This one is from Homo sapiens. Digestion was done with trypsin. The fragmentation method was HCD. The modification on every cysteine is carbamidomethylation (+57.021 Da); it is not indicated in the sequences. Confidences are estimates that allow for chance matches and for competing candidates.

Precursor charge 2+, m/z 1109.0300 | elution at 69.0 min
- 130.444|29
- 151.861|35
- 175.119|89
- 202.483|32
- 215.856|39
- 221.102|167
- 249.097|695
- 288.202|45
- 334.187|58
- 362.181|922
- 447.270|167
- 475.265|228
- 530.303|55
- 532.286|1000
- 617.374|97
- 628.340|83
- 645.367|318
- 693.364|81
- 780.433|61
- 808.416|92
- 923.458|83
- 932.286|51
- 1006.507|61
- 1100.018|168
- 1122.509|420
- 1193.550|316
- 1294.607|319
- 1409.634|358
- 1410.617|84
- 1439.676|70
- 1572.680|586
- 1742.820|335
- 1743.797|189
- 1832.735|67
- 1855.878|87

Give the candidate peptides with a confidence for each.
(pyro)-QHLLGLYDTAGQEDYNQLR, confident

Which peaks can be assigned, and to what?
mz,ion
532.286,b5
362.181,b3
249.097,b2
1572.680,y13
1122.509,y9
1409.634,y12
1294.607,y11
645.367,b6
1193.550,y10
475.265,b4
1100.018,prec-H2O++
447.270,a4
221.102,a2
617.374,a6
175.119,y1
1855.878,y16
923.458,b8
628.340,b6-NH3
693.364,y5
334.187,a3
530.303,y4
288.202,y2